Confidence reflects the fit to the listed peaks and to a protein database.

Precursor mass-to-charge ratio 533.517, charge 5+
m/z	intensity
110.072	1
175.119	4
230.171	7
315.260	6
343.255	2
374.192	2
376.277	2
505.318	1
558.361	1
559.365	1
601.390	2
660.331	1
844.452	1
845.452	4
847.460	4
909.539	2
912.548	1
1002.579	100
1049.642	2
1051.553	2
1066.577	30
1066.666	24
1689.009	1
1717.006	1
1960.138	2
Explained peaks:
* 376.28 = y1 +K(tmt)
* 505.32 = y2 +E
* 1717.01 = b8
* 1689.01 = a8
* 110.07 = immonium H
* 230.17 = cleaved tag
Likeliest peptide: (tmt)-YQTEHK(tmt)NK(tmt)LESLEK(tmt), 0.60
Precursor neutral mass: 2662.549 Da

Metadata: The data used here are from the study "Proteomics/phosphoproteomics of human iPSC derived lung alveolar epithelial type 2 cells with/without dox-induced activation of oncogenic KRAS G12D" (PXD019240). In terms of species, the sample is from Homo sapiens. Sample details: strain: iPSC line with NKX2-1 GFP and SFTPC tdTomato reporters; material: iPSC-derived alveolar epithelial type 2 cells; genotype: doxycycline-inducible KRAS G12D in AAVS1; extract: whole proteome; tmt mix: doxycycline vs vehicle. The proteins had been digested by trypsin. MS/MS acquired on Q Exactive HF-X. The peak lists were processed by MaxQuant, which moves fragments of known charge to their 1+ m/z.